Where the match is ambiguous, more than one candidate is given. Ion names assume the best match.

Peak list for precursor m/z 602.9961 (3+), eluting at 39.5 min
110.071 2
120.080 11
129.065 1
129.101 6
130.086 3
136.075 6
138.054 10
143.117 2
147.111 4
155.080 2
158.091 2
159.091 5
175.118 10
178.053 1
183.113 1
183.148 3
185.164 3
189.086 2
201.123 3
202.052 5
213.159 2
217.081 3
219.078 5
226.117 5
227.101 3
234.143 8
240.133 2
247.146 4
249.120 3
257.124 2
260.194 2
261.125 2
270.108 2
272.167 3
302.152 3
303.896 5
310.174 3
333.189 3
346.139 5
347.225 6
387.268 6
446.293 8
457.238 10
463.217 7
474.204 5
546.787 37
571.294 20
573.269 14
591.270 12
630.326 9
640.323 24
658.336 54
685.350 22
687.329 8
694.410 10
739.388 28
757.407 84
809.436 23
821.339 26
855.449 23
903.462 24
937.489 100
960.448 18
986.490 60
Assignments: 147.111 (y(1) +K), 234.143 (y(2) +S), 347.225 (y(3) +I), 446.293 (y(4) +V), 694.410 (y(6) +TF), 809.436 (y(7) +D), 937.489 (y(9) +GA), 658.336 (b(6)), 757.407 (b(7) +V), 129.101 (y(1)-18), 130.086 (y(1)-17), 240.133 (b(2)-18), 640.323 (b(6)-18), 739.388 (b(7)-18), 129.065 (internal GA), 183.113 (internal LS-18), 185.164 (internal VL-28), 189.086 (internal DT-28), 201.123 (internal LS), 213.159 (internal VL), 217.081 (internal DT), 249.120 (internal TF), 463.217 (internal DTFV), 120.080 (immonium F)
Hits:
1. KEEALSVLGADTFVISK (confidence 99%)
Modifications: none | Elemental formula: C81H135N19O27 | Precursor error: -6.1 ppm | Backbone bonds with an ion: 9 of 16 | From protein: Enoyl reductase (ER) domain-containing protein (PPAR00522_LOCUS9525, A0A7S0UZI6) | Location: 290-306 | Neutral mass: 1805.966 Da | Order not fixed by the main ion series: K1-S6, G9-A10, T12-F13

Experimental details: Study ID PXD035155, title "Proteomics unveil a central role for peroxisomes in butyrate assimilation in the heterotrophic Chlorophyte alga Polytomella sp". The sample was sourced from Polytomella sp. SAG 198.80. Sample details: strain: SAG 198.80; material: cells; medium: HAP medium with acetate (1 gC/L); time: exponential growth phase. The protease here was trypsin. Data acquired on Q Exactive HF.